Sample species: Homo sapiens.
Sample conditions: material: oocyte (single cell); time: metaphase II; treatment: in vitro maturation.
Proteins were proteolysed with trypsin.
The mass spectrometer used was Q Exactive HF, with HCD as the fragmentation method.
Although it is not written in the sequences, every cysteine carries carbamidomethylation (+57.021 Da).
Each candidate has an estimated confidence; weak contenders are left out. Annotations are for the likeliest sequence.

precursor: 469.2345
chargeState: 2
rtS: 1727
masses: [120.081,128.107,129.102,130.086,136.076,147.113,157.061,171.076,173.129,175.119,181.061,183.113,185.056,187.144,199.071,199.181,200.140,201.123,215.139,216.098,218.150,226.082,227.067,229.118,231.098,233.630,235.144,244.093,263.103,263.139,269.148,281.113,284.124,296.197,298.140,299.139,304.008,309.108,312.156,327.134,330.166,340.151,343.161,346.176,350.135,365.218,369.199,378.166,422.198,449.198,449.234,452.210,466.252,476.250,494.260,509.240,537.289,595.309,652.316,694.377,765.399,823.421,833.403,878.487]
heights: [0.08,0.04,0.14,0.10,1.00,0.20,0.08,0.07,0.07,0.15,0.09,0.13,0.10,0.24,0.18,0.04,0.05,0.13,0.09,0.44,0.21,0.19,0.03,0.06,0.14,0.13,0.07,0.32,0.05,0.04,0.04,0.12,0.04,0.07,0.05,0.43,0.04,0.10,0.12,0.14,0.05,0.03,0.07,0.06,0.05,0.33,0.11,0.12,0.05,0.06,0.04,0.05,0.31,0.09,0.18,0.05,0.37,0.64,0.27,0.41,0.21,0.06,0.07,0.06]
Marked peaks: 147.113 y1 +K | 298.140 y2 +E[Cation:Na] | 595.309 y5 +VTP | 694.377 y6 +V | 823.421 y7 +E | 244.093 b2 +NE | 343.161 b3 +V | 129.102 y1-H2O | 130.086 y1-NH3 | 281.113 y2-NH3 | 378.166 y3-NH3 | 226.082 b2-H2O | 227.067 b2-NH3 | 216.098 a2 | 350.135 int. TPE[Cation:Na]
Top hit: NEVVTPEK and a sodium ion in place of a proton (+21.982 Da), position not fixed by the fragments
Posterior probability: 85%
Not ruled out: NEVTVPEK with a sodium ion in place of a proton (+21.982 Da) (unlocalised) [5%]
The peaks leave doubt about the order of one residue pair.
Species: Homo sapiens; Precursor neutral mass: 936.454 Da